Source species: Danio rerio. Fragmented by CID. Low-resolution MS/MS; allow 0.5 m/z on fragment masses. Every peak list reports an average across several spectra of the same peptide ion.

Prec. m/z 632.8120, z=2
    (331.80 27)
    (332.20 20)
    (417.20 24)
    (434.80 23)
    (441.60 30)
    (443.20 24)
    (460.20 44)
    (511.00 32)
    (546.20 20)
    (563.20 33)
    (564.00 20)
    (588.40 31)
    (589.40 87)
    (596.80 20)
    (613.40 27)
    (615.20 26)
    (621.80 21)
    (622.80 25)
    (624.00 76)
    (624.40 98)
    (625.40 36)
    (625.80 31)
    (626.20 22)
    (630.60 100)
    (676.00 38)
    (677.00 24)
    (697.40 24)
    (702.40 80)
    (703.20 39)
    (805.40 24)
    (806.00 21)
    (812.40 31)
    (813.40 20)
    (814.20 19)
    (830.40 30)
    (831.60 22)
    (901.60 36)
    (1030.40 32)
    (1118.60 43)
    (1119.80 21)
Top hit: FSEAQLEQNAK
Assignment confidence: 99%
Modified residues: none
Elemental formula: C54H85N15O20
Theoretical neutral mass: 1263.6095 Da
Cleavages seen: 8 of 10
Labelled peaks: y3 = 332.20; b4-H2O = 417.20; y4-NH3 = 443.20; y4 = 460.20; b5-NH3 = 546.20; b5 = 563.20; y5 = 589.40; precursor-H2O²⁺ = 624.00; y6 = 702.40; b7 = 805.40; y7 = 830.40; y8 = 901.60; y9 = 1030.40; b10 = 1118.60